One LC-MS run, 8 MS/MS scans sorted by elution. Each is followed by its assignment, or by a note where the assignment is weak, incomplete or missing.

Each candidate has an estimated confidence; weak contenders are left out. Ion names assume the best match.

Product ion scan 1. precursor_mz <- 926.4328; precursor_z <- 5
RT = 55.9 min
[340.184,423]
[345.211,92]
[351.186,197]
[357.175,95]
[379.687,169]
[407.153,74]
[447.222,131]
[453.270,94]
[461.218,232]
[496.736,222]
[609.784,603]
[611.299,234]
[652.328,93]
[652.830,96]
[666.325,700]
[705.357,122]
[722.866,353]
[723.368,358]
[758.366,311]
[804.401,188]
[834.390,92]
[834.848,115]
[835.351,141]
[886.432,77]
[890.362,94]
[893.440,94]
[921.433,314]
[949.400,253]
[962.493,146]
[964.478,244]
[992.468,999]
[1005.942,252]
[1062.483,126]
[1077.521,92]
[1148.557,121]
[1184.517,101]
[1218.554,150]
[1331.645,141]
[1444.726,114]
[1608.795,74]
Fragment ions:
345.211 → y3
705.357 → y6
834.390 → y7
962.493 → y8
1077.521 → y9
1148.557 → y10
834.848 → y14++
949.400 → y16++
1005.942 → y17++
1062.483 → y18++
351.186 → b2
611.299 → b4
758.366 → b5
379.687 → b5++
921.433 → b6
461.218 → b6++
992.468 → b7
496.736 → b7++
1218.554 → b9
609.784 → b9++
1331.645 → b10
666.325 → b10++
1444.726 → b11
722.866 → b11++
804.401 → b12++
890.362 → y15-NH3++
893.440 → a6
964.478 → a7
340.184 → PEL internal
357.175 → NEI internal
407.153 → YNE internal
453.270 → PELL internal
723.368 → b11++ 13C
835.351 → y14++ 13C
Candidate peptides:
#1 [Carbamidomethyl]-RHPYFYAPELLYYAEQYNEILTQC[Carbamidomethyl]C[Carbamidomethyl]AEADKESC[Carbamidomethyl]LTPK: 0.65
#2 RH[Carbamidomethyl]PYFYAPELLYYAEQYNEILTQC[Carbamidomethyl]C[Carbamidomethyl]AEADKESC[Carbamidomethyl]LTPK: 0.05

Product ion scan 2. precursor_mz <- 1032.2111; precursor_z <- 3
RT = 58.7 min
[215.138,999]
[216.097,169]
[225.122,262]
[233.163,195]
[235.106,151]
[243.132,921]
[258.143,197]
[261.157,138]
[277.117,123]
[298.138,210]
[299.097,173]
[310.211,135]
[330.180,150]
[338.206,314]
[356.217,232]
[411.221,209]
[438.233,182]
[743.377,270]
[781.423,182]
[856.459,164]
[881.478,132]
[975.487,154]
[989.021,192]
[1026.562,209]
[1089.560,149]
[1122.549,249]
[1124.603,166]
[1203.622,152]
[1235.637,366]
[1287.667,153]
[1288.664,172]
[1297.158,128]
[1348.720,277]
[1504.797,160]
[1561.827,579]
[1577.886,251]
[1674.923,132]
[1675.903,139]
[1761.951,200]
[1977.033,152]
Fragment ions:
438.233 → y3
975.487 → y7
1122.549 → y8
1235.637 → y9
1348.720 → y10
1504.797 → y12
1561.827 → y13
1674.923 → y14
1761.951 → y15
881.478 → y15++
1977.033 → y17
989.021 → y17++
1203.622 → y21++
243.132 → b2
356.217 → b3
258.143 → y2-NH3
1287.667 → y23-H2O++
225.122 → b2-H2O
338.206 → b3-H2O
215.138 → a2
216.097 → SQ internal
233.163 → LF-CO internal
235.106 → FS internal
261.157 → LF internal
Candidate peptides:
#1 ELLFSVDNSISQSIGGVILFH[Carbamidomethyl]ETLYQK: 0.60
#2 ELLFSVDNSISQSIGGVILFHE[Carbamidomethyl]TLYQK: 0.10

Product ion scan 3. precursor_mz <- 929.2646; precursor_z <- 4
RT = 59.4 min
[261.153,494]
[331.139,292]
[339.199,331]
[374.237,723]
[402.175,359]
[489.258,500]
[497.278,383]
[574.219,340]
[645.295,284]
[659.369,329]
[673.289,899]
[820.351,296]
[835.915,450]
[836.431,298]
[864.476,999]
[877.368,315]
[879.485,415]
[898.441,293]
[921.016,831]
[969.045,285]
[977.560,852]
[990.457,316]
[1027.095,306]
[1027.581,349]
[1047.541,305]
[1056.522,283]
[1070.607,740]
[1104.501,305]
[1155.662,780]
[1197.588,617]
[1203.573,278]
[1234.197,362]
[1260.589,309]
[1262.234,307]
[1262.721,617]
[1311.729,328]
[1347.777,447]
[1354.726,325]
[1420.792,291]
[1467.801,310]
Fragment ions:
261.153 → y2
374.237 → y3
489.258 → y4
659.369 → y6
864.476 → y17++
921.016 → y18++
977.560 → y19++
1027.095 → y20++
1070.607 → y21++
1155.662 → y23++
1420.792 → y29++
969.045 → y19-NH3++
331.139 → C[Carbamidomethyl]AV internal
Candidate peptides:
#1 VTPGSTC[Carbamidomethyl]AVFGLGGVGLSVIIGC[Carbamidomethyl]KAAGAARIIAVDINK at M+1: 0.90
PTMs: carbamidomethylation on C7 and carbamidomethylation on C23 | Residues whose order the peaks leave open: V1-V9, F10-V15, G16-L17, G22-I32, A33-V34, N37-K38

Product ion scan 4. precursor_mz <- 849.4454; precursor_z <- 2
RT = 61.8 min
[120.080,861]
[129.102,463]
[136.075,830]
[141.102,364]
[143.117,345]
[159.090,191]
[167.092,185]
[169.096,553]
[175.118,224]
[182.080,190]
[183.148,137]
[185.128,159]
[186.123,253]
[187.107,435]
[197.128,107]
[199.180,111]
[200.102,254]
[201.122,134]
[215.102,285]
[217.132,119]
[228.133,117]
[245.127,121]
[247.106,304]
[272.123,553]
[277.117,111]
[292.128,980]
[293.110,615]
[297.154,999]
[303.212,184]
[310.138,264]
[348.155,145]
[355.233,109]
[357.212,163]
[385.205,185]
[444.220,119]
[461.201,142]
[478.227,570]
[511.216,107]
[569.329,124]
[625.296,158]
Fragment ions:
182.080 → y1
310.138 → y2
478.227 → y4
625.296 → y5
215.102 → b2
272.123 → b3
385.205 → b4
569.329 → b6
292.128 → y2-H2O
293.110 → y2-NH3
461.201 → y4-NH3
187.107 → a2
357.212 → a4
141.102 → PA-CO internal
169.096 → PA internal
185.128 → LA internal
200.102 → AQ internal
217.132 → FP-CO internal
245.127 → FP internal
297.154 → PAQ internal
355.233 → GILA internal
444.220 → FPAQ internal
120.080 → imm F
136.075 → imm Y
Candidate peptides:
#1 DVGILALEVYFPAQY: 0.99
PTMs: none | Precursor mass error: +3.0 ppm | Residues whose order the peaks leave open: D1-V2, L5-A6, L7-Y10, P12-A13

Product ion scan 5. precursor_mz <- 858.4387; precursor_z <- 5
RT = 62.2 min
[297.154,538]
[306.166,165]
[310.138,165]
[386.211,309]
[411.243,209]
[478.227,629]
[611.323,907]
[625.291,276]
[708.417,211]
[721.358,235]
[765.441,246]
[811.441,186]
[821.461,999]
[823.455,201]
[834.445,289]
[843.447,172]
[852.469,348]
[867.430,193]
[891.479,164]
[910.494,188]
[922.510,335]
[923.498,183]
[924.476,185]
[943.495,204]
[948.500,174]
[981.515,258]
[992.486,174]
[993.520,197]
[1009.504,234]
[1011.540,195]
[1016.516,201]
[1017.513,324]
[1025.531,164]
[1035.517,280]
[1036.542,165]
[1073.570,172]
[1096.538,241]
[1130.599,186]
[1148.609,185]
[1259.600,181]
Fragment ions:
411.243 → y3
708.417 → y6
765.441 → y7
852.469 → y8
981.515 → y9
1096.538 → y10
1259.600 → y11
721.358 → y18+++
834.445 → b7
891.479 → b8
1073.570 → b10-H2O
Candidate peptides:
#1 KYSVWIGGSILASLFTFQQMWISKQEYDESGPSIVHR: 0.90
PTMs: none | Precursor mass error: +2.5 ppm | Residues whose order the peaks leave open: K1-G7, S9-Q19, M20-E26, P32-I34, V35-R37

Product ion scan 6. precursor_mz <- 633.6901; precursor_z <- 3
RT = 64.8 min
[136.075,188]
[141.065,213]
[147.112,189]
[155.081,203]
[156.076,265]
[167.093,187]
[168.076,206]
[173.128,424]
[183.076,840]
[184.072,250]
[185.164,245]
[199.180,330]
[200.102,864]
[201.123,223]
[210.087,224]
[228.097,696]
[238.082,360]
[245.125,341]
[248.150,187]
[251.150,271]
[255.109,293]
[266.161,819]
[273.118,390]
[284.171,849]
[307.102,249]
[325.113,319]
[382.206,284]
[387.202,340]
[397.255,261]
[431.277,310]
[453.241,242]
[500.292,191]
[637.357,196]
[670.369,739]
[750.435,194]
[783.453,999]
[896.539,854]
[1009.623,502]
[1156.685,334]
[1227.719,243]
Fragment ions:
147.112 → y1
284.171 → y2
397.255 → y3
670.369 → y5
783.453 → y6
896.539 → y7
1009.623 → y8
1156.685 → y9
1227.719 → y10
273.118 → b2
266.161 → y2-H2O
255.109 → b2-H2O
245.125 → a2
200.102 → AGA internal
387.202 → LLC[Carbamidomethyl] internal
500.292 → LLLC[Carbamidomethyl] internal
Candidate peptides:
#1 [Carbamidomethyl]-NTSLAGAAFLLLC[Carbamidomethyl]LLHK: 0.70

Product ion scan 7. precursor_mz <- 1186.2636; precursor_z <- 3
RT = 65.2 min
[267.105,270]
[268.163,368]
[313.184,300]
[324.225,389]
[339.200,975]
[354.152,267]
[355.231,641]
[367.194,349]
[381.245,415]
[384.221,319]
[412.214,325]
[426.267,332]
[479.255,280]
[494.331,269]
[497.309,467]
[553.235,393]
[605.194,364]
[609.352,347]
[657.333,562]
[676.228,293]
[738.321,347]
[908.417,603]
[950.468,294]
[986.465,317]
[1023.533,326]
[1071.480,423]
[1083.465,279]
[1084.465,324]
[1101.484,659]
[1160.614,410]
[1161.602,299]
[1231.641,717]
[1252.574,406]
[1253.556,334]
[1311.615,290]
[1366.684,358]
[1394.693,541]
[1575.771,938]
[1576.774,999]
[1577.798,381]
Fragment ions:
553.235 → y4
1575.771 → y13
355.231 → b3
426.267 → b4
657.333 → b6
986.465 → b9
1101.484 → b10
1311.615 → b12
1084.465 → b10-NH3
313.184 → QIA internal
324.225 → LIP internal
339.200 → PLQ internal
381.245 → GLIP internal
384.221 → QIAA internal
494.331 → PLLGI internal
609.352 → PLLGID internal
1576.774 → y13 13C
Candidate peptides:
#1 LQIAAC[Carbamidomethyl]SNQDPLQGTTGLIPLLGIDVWEHAYY: 0.90
PTMs: carbamidomethylation on C6 | Precursor mass error: -0.5 ppm | Residues whose order the peaks leave open: L1-I3, A5-C6, S7-Q9, P11-L12, Q13-I19, P20-E28, H29-Y32

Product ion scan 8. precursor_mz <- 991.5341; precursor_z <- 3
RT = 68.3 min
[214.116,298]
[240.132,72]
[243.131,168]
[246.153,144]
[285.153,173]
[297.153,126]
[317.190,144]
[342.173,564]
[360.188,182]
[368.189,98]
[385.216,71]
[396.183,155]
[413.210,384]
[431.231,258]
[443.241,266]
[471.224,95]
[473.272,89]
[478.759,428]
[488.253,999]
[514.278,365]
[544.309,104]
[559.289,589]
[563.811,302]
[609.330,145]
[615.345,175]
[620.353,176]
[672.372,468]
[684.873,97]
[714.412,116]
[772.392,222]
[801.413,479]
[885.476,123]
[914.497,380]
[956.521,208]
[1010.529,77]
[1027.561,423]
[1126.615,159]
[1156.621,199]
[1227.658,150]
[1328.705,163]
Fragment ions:
246.153 → y2
317.190 → y3
431.231 → y4
488.253 → y5
559.289 → y6
672.372 → y7
801.413 → y8
914.497 → y9
1156.621 → y11
1227.658 → y12
1328.705 → y13
214.116 → b2
285.153 → b3
342.173 → b4
413.210 → b5
609.330 → b7
772.392 → b8
885.476 → b9
1126.615 → b12
471.224 → y5-NH3
385.216 → a5
243.131 → LE internal
297.153 → AGAP internal
360.188 → PVY internal
473.272 → PVYL internal
544.309 → PVYLA internal
615.345 → PVYLAA internal
Candidate peptides:
#1 [Carbamidomethyl]-VGAGAPVYLAAVLEYLTAEILELAGNAAR: 0.70

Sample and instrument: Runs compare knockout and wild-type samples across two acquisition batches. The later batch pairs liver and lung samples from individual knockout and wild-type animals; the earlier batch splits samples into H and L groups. Sample details: genotype: wild type. The digestion used trypsin. Fragmented by HCD.